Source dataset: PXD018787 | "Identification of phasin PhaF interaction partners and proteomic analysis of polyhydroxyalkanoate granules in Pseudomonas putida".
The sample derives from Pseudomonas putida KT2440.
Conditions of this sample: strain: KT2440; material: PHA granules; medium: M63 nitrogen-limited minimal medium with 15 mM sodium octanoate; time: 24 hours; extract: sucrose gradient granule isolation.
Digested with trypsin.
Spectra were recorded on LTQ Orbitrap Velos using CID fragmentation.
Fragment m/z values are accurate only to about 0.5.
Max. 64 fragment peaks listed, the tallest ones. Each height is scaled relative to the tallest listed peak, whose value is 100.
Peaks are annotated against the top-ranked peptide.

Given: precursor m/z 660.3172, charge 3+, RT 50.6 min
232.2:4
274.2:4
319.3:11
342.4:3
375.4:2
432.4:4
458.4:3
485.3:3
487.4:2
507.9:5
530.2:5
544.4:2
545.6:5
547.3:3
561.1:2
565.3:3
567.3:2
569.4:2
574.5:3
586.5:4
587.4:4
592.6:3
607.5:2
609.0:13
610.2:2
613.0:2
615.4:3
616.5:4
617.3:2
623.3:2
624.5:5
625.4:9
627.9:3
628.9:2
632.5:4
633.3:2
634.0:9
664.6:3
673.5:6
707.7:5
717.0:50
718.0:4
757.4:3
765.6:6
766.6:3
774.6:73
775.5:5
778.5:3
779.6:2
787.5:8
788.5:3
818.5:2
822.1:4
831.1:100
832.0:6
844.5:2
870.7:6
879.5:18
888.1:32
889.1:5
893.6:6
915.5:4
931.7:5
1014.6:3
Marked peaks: 487.4 (y(5)); 787.5 (y(7)); 915.5 (y(8)); 458.4 (y(8)²⁺); 1014.6 (y(9)); 507.9 (y(9)²⁺); 609.0 (y(11)²⁺); 673.5 (y(12)²⁺); 717.0 (y(13)²⁺); 774.6 (y(14)²⁺); 831.1 (y(15)²⁺); 888.1 (y(16)²⁺); 319.3 (b(2)); 432.4 (b(3)); 547.3 (b(4)); 788.5 (y(7) isotope)
Assignment: [Carbamidomethyl]-FNLDSESDVQHYGIGLK (85%)
Calculated mass: 1977.9432 Da
Matched intensity: 63%
Bonds covered: 10 of 16
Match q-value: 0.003
Protein: Electron transfer flavoprotein-ubiquinone oxidoreductase (PP_4203, Q88F95)
Species: Pseudomonas putida
Observed mass: 1977.930 Da